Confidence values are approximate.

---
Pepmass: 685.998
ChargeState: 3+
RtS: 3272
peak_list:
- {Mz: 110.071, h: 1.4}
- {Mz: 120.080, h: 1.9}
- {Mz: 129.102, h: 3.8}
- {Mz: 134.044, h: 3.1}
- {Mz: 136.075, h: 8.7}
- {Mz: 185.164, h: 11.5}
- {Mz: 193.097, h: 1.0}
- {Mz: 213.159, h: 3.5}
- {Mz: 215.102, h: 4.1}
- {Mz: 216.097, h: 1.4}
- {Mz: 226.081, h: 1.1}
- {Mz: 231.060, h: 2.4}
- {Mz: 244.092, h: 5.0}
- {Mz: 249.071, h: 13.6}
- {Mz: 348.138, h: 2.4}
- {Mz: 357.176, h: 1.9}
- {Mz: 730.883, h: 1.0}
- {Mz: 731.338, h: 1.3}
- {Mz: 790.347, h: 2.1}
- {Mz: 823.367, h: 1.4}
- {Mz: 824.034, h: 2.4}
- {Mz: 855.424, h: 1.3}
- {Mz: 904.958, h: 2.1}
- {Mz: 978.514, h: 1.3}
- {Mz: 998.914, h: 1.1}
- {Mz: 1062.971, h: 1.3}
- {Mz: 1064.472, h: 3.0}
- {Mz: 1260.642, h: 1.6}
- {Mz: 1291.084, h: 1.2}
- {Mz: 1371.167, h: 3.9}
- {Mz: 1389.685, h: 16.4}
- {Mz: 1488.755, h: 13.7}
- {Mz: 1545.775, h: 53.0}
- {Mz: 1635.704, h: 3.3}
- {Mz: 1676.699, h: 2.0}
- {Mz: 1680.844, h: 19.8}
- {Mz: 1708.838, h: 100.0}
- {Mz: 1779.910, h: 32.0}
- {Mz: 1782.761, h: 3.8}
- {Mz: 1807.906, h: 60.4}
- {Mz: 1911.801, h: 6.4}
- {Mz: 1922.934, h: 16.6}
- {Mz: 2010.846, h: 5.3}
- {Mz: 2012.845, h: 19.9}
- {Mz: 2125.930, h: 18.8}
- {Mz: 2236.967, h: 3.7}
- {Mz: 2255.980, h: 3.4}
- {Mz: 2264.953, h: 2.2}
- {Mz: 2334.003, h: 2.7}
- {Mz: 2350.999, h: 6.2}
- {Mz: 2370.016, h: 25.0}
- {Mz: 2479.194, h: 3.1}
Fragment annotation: y1 at 134.044, y2 at 249.071, y3 at 348.138, b7 at 731.338, b11 at 1260.642, b12 at 1389.685, b13 at 1488.755, b14 at 1545.775, b15 at 1708.838, b16 at 1807.906, b17 at 1922.934, y2-H2O at 231.060, a15 at 1680.844, a16 at 1779.910, int VD at 215.102, imm. F at 120.080, imm. Y at 136.075
Match: SRPGFGEPRYLEVGYVDD
Confidence: high
Could also be: none in contention
Chemical formula: C92H134N24O30
Calculated monoisotopic mass: 2054.9698 Da
Share of listed intensity explained: 69%
Backbone bonds with an ion: 8 of 17
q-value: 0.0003

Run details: Taxon: Bos taurus. Which protease was used? None; the peptides were measured undigested.